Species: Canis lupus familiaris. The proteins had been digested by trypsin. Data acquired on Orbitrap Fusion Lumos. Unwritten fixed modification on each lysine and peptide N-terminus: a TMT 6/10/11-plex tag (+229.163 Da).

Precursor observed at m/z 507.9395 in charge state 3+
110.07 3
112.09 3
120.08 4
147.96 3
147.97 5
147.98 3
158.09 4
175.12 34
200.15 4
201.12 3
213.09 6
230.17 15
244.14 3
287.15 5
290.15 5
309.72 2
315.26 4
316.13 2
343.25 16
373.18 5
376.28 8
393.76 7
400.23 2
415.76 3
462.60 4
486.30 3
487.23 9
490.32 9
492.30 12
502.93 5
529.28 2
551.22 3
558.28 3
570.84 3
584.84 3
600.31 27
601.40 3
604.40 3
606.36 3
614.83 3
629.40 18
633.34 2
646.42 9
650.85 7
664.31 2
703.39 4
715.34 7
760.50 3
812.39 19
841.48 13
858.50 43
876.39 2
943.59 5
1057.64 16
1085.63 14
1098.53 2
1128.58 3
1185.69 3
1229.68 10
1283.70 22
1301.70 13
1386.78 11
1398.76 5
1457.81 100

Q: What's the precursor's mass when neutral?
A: The neutral mass is 1520.797 Da, from (m/z − 1.00728) × 3.

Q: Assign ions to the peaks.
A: 175.12: y(1); 290.15: y(2); 551.22: y(4); 664.31: y(5); 876.39: y(7); 343.25: b(1); 490.32: b(2); 646.42: b(3); 858.50: b(5); 486.30: b(6) 2+; 1085.63: b(7); 158.09: y(1)-NH3; 373.18: y(3)-CH4SO; 487.23: y(4)-CH4SO; 600.31: y(5)-CH4SO; 715.34: y(6)-CH4SO; 812.39: y(7)-CH4SO; 629.40: b(3)-NH3; 841.48: b(5)-NH3; 1283.70: b(9)-CH4SO; 315.26: a(1); 1057.64: a(7); 112.09: immonium R-NH3; 120.08: immonium F; 230.17: cleaved tag

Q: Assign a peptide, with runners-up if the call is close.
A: LFRPDLNM(ox)DR
P(correct): 0.99
Other possibilities: n/a

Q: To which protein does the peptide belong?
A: Branched-chain-amino-acid aminotransferase (BCAT1, A0A8C0RPA1), residues 181 to 190.

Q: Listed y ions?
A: y1, y2, y4, y5 and y7.

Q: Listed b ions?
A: b1, b2, b3, b5, b6 and b7.

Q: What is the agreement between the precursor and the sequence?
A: A theoretical m/z of 507.9397 puts the error at -0.4 ppm.